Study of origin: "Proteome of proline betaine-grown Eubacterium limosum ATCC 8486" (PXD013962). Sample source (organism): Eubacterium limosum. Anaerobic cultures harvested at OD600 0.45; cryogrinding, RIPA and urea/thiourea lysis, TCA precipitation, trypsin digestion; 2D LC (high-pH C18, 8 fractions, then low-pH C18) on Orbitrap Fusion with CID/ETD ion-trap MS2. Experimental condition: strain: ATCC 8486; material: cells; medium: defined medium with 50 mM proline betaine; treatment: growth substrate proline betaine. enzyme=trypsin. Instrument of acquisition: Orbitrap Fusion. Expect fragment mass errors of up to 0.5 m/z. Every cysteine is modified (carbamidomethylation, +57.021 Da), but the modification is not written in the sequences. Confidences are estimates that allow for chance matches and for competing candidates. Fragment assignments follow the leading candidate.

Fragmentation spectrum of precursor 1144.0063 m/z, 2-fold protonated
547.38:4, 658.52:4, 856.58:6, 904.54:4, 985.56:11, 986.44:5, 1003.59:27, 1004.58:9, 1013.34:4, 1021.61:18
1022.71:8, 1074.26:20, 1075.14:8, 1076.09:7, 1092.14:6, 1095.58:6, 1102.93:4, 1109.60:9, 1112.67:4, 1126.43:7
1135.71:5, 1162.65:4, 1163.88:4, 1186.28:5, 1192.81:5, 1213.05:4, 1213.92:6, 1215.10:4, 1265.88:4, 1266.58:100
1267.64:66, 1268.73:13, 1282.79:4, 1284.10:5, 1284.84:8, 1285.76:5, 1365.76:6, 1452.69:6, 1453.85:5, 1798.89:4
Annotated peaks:
- 547.38: y5
- 904.54: b8-H2O
- 1003.59: b9-H2O
- 1013.34: y18++
- 1021.61: b9
- 1022.71: b9 13C
- 1266.58: y11
- 1267.64: y11 13C
- 1365.76: y12
- 1452.69: y13
- 1453.85: y13 13C
Leading candidate: YVQVDTESVPEADCFPSSEK (0.90)
Elemental formula: C98H147N23O38S
Matched intensity: 57%
Backbone bonds with an ion: 5 of 19